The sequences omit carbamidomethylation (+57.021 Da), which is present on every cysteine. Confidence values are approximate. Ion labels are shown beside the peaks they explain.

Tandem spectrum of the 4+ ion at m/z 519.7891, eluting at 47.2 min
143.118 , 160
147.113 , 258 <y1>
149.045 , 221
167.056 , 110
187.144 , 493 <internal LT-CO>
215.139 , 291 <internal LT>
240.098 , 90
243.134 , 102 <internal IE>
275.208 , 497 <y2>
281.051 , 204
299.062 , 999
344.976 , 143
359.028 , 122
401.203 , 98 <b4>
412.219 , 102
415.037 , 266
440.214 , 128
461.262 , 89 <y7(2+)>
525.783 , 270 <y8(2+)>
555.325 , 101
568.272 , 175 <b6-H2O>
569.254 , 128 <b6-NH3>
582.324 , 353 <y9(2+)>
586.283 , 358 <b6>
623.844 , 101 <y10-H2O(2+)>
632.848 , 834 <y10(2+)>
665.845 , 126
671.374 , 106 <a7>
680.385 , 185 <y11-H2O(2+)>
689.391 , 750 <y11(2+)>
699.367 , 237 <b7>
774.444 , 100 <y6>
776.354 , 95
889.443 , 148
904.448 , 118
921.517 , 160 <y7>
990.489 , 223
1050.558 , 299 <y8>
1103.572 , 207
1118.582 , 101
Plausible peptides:
1) TGIEQGILTIEFDRIDKK - 0.98
Modifications: none
Formula: C92H154N24O30
Mass error: +0.5 ppm
Intensity explained: 62%
Bonds covered: 10 of 17
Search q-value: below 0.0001
Source protein: Enoyl-CoA hydratase (H16_A0464, Q0KEF7)
Location: 5-22
Taxon: Cupriavidus necator

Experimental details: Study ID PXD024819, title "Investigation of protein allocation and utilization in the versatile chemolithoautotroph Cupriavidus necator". Material from Cupriavidus necator H16 was analysed. The proteins underwent trypsin digestion. Note that the data were acquired on Q Exactive HF with HCD fragmentation.